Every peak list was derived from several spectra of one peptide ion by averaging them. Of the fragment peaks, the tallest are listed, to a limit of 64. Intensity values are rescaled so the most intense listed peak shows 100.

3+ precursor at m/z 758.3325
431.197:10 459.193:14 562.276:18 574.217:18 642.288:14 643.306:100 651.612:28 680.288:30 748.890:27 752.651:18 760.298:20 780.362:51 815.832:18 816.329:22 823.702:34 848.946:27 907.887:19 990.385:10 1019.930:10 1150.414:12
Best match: AYSHDWTEC(cam)PFVHPGENAR (very strong, 99%)
Modifications: carbamidomethylation on C9; Calculated mass: 2271.9756 Da; Intensity explained: 77%; Backbone bonds with an ion: 8 of 18; Order not fixed by the main ion series: A1-Y2, S3-H4, T7-E8, P10-V12, P14-R19
Peaks accounted for:
431.197: a4
459.193: b4
562.276: y10 2+
574.217: b5
642.288: y11 2+
643.306: y6
680.288: y17 3+
752.651: p-NH3 3+
760.298: b6
780.362: y7
815.832: b13 2+
816.329: b13 2+ isotope
907.887: y15 2+
990.385: b8
1019.930: y17 2+
1150.414: b9

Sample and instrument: The sample is from Zea mays. Fragmentation = CID.